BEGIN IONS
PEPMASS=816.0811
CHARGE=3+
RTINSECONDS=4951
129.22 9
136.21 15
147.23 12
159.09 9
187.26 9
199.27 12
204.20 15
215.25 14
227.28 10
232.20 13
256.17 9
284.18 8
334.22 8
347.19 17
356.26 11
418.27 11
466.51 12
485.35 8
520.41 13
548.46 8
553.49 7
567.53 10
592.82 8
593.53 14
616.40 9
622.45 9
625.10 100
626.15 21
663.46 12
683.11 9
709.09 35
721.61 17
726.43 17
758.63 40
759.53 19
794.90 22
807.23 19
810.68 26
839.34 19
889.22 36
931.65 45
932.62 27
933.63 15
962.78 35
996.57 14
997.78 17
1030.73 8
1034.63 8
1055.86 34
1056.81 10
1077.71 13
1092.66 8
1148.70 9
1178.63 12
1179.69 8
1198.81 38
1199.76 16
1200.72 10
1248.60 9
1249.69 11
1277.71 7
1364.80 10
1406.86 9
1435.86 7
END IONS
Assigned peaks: y1 147.23 | y2 204.20 | y6 622.45 | y7 721.61 | y9 931.65 | y9 2+ 466.51 | y10 1030.73 | y12 1198.81 | b4 548.46 | b5 663.46 | b7 996.57 | b8 2+ 567.53 | b9 1248.60 | b9 2+ 625.10 | b11 2+ 709.09 | b12 2+ 758.63 | b13 2+ 807.23 | y2-NH3 187.26 | a4 520.41 | a1 or y1-H2O 129.22 | imm(Y) 136.21 | imm(W) 159.09 | y9 iso1 932.62 | y12 iso1 1199.76
Top hit: RLYDDWM(+15.99)HDPAVPIVTGFLGK
ID confidence: confident
Other contenders: none
PTMs: oxidation on M7
Formula: C113H168N28O31S
Monoisotopic mass: 2445.2151 Da
Intensity explained: 48%
Bond coverage: 12 of 20
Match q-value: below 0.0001
Precursor neutral mass: 2445.221 Da
Residues whose order the peaks leave open: R1-D4, W6-M7, P10-A11, T16-L19

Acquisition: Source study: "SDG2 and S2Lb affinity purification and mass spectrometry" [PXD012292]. Source organism: Arabidopsis thaliana. Recorded for this sample: material: seedlings; time: 10 days old. Proteolysis was carried out with trypsin. Tandem mass spectra were obtained on Orbitrap Fusion. Low-resolution MS/MS; allow 0.5 m/z on fragment masses.